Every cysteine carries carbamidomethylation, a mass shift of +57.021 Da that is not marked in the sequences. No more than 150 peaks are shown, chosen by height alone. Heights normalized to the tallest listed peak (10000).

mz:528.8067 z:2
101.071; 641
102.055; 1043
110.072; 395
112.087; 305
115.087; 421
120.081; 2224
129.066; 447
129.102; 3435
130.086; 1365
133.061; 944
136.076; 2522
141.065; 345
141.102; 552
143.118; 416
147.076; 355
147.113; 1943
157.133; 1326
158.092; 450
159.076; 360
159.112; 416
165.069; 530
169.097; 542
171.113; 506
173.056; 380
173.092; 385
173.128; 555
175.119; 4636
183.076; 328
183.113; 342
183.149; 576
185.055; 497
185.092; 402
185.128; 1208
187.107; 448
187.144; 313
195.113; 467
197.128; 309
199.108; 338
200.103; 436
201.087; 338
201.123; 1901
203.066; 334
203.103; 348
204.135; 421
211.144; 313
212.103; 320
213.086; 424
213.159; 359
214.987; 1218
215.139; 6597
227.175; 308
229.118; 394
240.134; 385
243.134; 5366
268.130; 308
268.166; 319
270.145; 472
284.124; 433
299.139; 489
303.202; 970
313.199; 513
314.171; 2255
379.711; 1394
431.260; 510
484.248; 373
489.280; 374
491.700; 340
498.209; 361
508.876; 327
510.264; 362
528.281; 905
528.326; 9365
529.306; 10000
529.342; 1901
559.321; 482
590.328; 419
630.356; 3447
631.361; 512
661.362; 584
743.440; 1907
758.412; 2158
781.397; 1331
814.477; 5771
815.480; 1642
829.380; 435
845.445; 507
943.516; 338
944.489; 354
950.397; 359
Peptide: LEALAQQGVK
Estimated probability: 99%
Formula: C46H81N13O15
Calculated monoisotopic mass: 1055.5975 Da
Error: +1.3 ppm
Bonds covered: 8 of 9
Measured neutral mass: 1055.599 Da
Identified fragments:
147.113,y1+
303.202,y3+
431.260,y4+
559.321,y5+
630.356,y6+
743.440,y7+
814.477,y8+
943.516,y9+
243.134,b2+
314.171,b3+
129.102,y1-H2O+
130.086,y1-NH3+
215.139,a2+
101.071,immonium Q
102.055,immonium E
631.361,y6+ isotope
815.480,y8+ isotope

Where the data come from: The protease used was trypsin. MS instrument: Q Exactive HF.